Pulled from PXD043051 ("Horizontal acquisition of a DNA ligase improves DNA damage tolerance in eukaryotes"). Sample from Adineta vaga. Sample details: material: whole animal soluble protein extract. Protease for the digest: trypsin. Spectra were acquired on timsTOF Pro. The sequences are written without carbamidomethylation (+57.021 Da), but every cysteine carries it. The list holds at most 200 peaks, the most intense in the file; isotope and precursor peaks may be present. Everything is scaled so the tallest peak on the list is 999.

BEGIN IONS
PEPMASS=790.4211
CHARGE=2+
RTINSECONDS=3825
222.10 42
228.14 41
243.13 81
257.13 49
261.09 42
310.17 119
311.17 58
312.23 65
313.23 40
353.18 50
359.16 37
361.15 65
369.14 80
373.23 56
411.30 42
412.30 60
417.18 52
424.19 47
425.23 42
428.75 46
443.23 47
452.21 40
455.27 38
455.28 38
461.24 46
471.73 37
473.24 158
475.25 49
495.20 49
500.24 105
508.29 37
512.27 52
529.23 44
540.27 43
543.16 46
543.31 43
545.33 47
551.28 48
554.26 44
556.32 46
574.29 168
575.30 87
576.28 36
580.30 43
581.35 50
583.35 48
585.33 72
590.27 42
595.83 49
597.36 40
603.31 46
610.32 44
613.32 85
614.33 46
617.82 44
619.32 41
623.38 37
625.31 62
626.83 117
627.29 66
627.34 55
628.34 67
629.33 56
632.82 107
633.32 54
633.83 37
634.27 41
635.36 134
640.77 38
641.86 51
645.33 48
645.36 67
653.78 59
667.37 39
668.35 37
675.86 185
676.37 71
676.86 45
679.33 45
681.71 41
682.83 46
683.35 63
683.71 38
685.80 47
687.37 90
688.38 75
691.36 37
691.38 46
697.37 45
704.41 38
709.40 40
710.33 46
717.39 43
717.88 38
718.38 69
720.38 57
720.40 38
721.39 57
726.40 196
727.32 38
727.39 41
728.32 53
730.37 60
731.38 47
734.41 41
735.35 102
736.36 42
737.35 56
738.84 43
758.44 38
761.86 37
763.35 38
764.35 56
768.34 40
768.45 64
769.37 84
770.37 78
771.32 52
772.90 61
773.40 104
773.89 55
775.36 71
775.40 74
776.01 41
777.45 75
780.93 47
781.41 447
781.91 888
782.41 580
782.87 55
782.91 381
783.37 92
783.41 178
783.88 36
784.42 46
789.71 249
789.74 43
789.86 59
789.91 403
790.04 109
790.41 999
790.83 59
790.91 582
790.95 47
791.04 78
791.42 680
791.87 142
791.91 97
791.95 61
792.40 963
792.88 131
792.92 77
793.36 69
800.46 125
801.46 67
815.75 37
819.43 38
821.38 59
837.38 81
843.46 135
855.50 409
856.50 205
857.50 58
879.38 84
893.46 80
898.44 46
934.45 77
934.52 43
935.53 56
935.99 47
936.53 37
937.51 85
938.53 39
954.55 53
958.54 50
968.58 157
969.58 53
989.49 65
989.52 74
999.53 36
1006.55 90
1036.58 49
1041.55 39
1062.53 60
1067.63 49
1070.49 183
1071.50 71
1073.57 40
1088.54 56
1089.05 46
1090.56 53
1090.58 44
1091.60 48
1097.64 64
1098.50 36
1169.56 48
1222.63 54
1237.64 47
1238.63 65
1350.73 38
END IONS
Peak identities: 310.17: y2+ | 473.24: y3+ | 574.29: y4+ | 687.37: y5+ | 800.46: y6+ | 937.51: y7+ | 1237.64: y9+ | 619.32: y9++ | 1350.73: y10+ | 675.86: y10++ | 726.40: y11++ | 893.46: b7+ | 1006.55: b8+ | 610.32: y9-H2O++ | 717.39: y11-H2O++ | 717.88: y11-NH3++ | 625.31: b5-H2O+ | 763.35: b6-NH3+ | 989.52: b8-NH3+ | 1090.56: b9-NH3+ | 626.83: b10-H2O++ | 781.41: precursor-H2O++ | 781.91: precursor-NH3++ | 551.28: internal LWNH | 311.17: y2+ M+1 | 676.37: y10++ M+1 | 676.86: y10++ M+2 | 688.38: y5+ M+1 | 782.41: precursor-NH3++ M+1 | 782.91: precursor-NH3++ M+2 | 783.41: precursor-NH3++ M+3 | 801.46: y6+ M+1
First choice: QTLWNHLLTYYK (99%)
Modifications: none | Monoisotopic mass: 1578.8195 Da | Mass error: +5.2 ppm | Share of listed intensity explained: 26% | Cleavages seen: 9 of 11 | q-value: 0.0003 | Neutral mass: 1578.828 Da | Stretches of unproven order: W4-N5, Y11-K12